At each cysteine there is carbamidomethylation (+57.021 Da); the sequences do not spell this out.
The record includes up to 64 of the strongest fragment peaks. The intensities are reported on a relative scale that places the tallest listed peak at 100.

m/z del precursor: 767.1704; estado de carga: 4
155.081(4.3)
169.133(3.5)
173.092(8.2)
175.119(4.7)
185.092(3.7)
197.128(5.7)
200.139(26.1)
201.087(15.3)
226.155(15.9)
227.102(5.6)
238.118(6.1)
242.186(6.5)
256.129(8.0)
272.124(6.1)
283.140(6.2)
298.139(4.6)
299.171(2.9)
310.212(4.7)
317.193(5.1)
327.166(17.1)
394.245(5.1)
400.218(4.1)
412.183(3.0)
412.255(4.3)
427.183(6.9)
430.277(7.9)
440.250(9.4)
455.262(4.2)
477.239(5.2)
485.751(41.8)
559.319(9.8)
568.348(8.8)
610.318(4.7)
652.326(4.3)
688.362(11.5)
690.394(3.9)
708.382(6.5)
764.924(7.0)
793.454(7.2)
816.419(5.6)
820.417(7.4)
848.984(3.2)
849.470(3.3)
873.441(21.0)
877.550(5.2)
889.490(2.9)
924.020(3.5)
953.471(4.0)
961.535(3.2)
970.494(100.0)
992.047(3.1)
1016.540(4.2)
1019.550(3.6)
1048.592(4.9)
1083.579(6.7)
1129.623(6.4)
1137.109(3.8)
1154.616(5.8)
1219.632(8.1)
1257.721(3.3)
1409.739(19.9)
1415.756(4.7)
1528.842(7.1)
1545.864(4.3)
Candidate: AEAKPAPKPEAEPVLKPSAALPGQEELAAR 99%
Molecular formula: C136H225N37O43 | Mass error: -1.0 ppm | Bond coverage: 19 of 29 | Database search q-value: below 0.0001 | Protein match: NADH:ubiquinone oxidoreductase 41 kD complex I subunit (nuoE, Q5LPR9) | Position in protein: 266-295 | Organism: Ruegeria pomeroyi | Residues whose order the peaks leave open: A1-E2, P5-K8, P9-E10, A11-E12, P13-V14, P17-A19
What each peak is: [(175.119, "y1+"), (317.193, "y3+"), (430.277, "y4+"), (559.319, "y5+"), (688.362, "y6+"), (816.419, "y7+"), (873.441, "y8+"), (970.494, "y9+"), (485.751, "y9++"), (1083.579, "y10+"), (1154.616, "y11+"), (1409.739, "y14+"), (924.020, "y18++"), (1137.109, "y22++"), (889.490, "y26+++"), (201.087, "b2+"), (272.124, "b3+"), (400.218, "b4+"), (793.454, "b8+"), (1019.550, "b10+"), (1219.632, "b12+"), (610.318, "b12++"), (1415.756, "b14+"), (708.382, "b14++"), (1528.842, "b15+"), (764.924, "b15++"), (992.047, "b20++"), (1048.592, "b21++"), (953.471, "y9-NH3+"), (477.239, "y9-NH3++"), (173.092, "a2+"), (155.081, "PG internal"), (169.133, "PV-CO internal"), (185.092, "PS internal"), (197.128, "PV internal"), (200.139, "AK internal"), (226.155, "KP internal"), (227.102, "PE internal"), (238.118, "PSA-H2O internal"), (242.186, "LK internal"), (256.129, "PSA internal"), (283.140, "PGQ internal"), (298.139, "PEA internal"), (310.212, "PVL internal"), (327.166, "PSAA internal"), (394.245, "KPAP internal"), (412.183, "PGQE internal"), (427.183, "PEAE internal"), (440.250, "PSAAL internal"), (652.326, "PKPEAE internal")]

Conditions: Species listed for the study: Alteromonas macleodii and Ruegeria pomeroyi DSS-3. Sample details: strain: DSS-3; material: cells; medium: glucose + acetate. Digestion protease: trypsin. Data acquired on Orbitrap Fusion.